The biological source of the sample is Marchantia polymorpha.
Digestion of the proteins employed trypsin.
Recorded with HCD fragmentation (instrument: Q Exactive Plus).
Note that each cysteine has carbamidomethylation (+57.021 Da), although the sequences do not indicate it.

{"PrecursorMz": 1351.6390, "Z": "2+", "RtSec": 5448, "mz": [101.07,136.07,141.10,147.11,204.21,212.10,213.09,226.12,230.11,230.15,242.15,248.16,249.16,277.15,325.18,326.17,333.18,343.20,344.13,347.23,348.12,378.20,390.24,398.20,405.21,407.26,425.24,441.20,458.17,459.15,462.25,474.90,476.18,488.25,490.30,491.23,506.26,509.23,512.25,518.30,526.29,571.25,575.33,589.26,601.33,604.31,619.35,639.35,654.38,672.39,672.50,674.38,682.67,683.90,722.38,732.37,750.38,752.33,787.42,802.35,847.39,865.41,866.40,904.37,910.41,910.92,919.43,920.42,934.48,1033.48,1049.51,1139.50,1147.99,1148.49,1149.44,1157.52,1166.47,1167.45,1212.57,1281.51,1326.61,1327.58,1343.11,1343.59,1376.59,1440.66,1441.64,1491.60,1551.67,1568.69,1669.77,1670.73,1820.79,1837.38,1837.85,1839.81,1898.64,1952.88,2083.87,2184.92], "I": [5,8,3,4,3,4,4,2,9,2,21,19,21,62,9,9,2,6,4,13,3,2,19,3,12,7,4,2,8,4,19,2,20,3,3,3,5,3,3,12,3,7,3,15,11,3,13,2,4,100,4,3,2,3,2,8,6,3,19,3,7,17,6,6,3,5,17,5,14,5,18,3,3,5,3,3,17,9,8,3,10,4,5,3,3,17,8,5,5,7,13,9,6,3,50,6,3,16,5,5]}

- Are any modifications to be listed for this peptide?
  No, there is none to report.

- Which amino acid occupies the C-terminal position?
  It is lysine (K).

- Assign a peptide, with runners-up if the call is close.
  LYIQTMDPATQNNYDFDPLDVTK, 99%

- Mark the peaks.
  101.07: immonium Q; 136.07: immonium Y; 147.11: y1; 212.10: int QT-H2O; 213.09: int DP; 230.11: int QT; 230.15: y2-H2O; 242.15: int IQ; 248.16: y2; 249.16: a2; 277.15: b2; 325.18: int IQT-H2O; 326.17: int DPL; 343.20: int IQT; 344.13: int MDP; 347.23: y3; 348.12: int TMD; 390.24: b3; 398.20: int PATQ; 405.21: int YIQ; 425.24: int PLDV; 441.20: int DPLD; 462.25: y4; 476.18: int QTMD; 490.30: a4; 506.26: int YIQT; 518.30: b4; 526.29: int PLDVT; 575.33: y5; 601.33: b5-H2O; 654.38: y6-H2O; 672.39: y6; 732.37: b6-H2O; 750.38: b6; 787.42: y7; 847.39: b7-H2O; 865.41: b7; 910.41: y16-H2O++; 910.92: y16-NH3++; 919.43: y16++; 934.48: y8; 1033.48: b9; 1049.51: y9; 1147.99: y20-H2O++; 1148.49: y20-NH3++; 1212.57: y10; 1326.61: y11; 1343.11: p-NH3++; 1440.66: y12; 1551.67: y13-NH3; 1669.77: y14; 1837.85: y16; 1952.88: y17